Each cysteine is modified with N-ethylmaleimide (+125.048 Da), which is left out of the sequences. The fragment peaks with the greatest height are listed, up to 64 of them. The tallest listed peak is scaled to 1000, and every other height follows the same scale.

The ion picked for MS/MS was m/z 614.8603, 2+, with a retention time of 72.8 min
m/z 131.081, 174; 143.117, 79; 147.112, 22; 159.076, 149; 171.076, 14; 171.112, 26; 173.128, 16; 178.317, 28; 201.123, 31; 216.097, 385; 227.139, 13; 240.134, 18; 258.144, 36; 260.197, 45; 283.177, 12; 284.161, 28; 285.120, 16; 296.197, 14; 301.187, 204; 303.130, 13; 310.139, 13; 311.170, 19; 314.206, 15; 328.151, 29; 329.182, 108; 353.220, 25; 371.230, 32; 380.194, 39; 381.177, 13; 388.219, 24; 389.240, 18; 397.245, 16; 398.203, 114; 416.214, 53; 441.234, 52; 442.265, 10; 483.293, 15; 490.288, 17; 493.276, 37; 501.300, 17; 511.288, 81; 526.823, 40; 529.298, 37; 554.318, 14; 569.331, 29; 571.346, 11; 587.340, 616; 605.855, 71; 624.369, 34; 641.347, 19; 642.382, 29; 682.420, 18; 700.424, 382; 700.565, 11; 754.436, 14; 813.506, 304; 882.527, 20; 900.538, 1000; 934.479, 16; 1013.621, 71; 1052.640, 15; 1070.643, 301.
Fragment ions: 131.081 (a2); 143.117 (int(GL-CO)); 147.112 (y1); 159.076 (b2); 171.112 (int(GL)); 173.128 (int(LS-CO)); 201.123 (int(LS)); 216.097 (b3); 240.134 (int(GLS-H2O)); 258.144 (int(GLS)); 260.197 (y2); 296.197 (int(LSL-H2O)); 301.187 (a4); 310.139 (int(PTE-H2O)); 311.170 (b4-H2O); 314.206 (int(LSL)); 328.151 (int(PTE)); 329.182 (b4); 371.230 (y3-H2O); 388.219 (a5); 389.240 (y3); 398.203 (b5-H2O); 416.214 (b5); 441.234 (int(LPTE)); 442.265 (y8-NH3^2); 490.288 (y4); 501.300 (a6); 511.288 (b6-H2O); 526.823 (y10-H2O^2); 529.298 (b6); 569.331 (y5-H2O); 571.346 (y11^2); 587.340 (y5); 605.855 (p-H2O^2); 624.369 (b7-H2O); 642.382 (b7); 682.420 (y6-H2O); 700.424 (y6); 813.506 (y7); 882.527 (y8-H2O); 900.538 (y8); 1013.621 (y9); 1052.640 (y10-H2O); 1070.643 (y10)
Candidate peptides: {"SAGLSLLPTELK": 0.99}
Formula: C55H97N13O18
Monoisotopic mass: 1227.7075 Da
Mass error: -1.1 ppm
Share of listed intensity explained: 93%
Cleavages seen: 11 of 11
Precursor neutral mass: 1227.706 Da
Residues the ladder does not order: none

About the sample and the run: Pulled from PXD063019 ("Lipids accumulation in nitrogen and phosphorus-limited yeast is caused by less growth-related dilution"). The study covers Yarrowia lipolytica and Rhodotorula toruloides. Conditions of this sample: strain: IFO0880; material: cells; method: label-free data-dependent acquisition, Orbitrap Fusion Lumos. Protein digestion was performed with trypsin. These are HCD spectra.